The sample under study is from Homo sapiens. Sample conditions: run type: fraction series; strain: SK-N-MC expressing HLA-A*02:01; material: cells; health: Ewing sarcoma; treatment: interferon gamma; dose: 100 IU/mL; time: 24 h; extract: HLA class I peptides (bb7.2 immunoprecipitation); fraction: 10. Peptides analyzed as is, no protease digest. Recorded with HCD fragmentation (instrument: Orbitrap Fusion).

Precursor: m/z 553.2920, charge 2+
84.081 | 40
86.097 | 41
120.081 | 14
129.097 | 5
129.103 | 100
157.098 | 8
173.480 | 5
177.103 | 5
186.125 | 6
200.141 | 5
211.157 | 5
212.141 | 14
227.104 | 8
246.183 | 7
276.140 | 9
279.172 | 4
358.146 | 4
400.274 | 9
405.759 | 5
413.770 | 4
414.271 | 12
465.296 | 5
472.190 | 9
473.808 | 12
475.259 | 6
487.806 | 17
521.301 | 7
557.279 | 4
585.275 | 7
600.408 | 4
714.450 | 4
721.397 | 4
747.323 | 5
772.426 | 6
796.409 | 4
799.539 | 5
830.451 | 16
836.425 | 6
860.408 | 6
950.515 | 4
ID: KM(+15.99)PEMNIKV [90%]
Monoisotopic mass: 1104.5671 Da
Matched intensity: 32%
Bonds covered: 3 of 8
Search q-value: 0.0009
From protein: Neuroblast differentiation-associated protein AHNAK (AHNAK, Q09666)
Residues: 807-815
Species: Homo sapiens
Measured neutral mass: 1104.569 Da
Order taken from the database: K1-M2, P3-N6, K8-V9
Interpreted peaks: immonium K-NH3 at 84.081, immonium L/I at 86.097, b2-CH4SO at 212.141, y2 at 246.183, b2 at 276.140, b6 at 747.323, b7-CH4SO at 796.409, y7 at 830.451, b7 at 860.408